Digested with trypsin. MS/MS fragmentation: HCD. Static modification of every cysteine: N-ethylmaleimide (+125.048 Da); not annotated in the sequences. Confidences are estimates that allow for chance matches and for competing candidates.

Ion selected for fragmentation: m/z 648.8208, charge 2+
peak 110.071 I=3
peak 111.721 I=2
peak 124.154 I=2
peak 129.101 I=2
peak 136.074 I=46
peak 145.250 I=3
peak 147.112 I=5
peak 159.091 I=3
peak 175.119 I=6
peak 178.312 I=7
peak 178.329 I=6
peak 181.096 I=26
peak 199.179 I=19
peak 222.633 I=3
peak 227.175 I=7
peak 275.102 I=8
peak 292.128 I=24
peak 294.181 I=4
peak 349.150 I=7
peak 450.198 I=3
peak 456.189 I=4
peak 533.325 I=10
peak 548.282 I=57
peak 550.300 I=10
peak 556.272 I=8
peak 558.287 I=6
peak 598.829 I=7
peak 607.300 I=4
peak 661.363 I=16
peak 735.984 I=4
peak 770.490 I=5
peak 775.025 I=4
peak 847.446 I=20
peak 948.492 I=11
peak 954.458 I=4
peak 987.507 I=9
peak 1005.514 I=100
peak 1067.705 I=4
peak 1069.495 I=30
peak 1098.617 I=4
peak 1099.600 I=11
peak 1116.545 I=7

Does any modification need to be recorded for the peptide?
No modification to report.

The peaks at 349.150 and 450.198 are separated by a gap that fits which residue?
The two peaks differ by 101.048; this matches threonine (T), residue mass 101.048.

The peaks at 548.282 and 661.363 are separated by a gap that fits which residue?
The gap amounts to 113.081; the matching residue is leucine or isoleucine (L/I) at residue mass 113.084.

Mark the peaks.
175.12 [y1 +R]; 548.28 [y4 +PFE]; 661.36 [y5 +I]; 847.45 [y6 +W]; 948.49 [y7 +T]; 1005.51 [y8 +G]; 292.13 [b2 +YQ]; 349.15 [b3 +G]; 450.20 [b4 +T]; 987.51 [y8-H2O]; 1116.55 [y9-NH3]; 558.29 [y9-H2O^2+]; 275.10 [b2-NH3]; 136.07 [Y immonium]; 159.09 [W immonium]

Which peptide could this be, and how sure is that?
YQGTWIPFER (confident)

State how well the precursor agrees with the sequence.
Calculated m/z 648.8222 implies an error of -2.2 ppm.

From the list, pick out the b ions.
b2, b3 and b4.

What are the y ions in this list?
y1, y4, y5, y6, y7 and y8.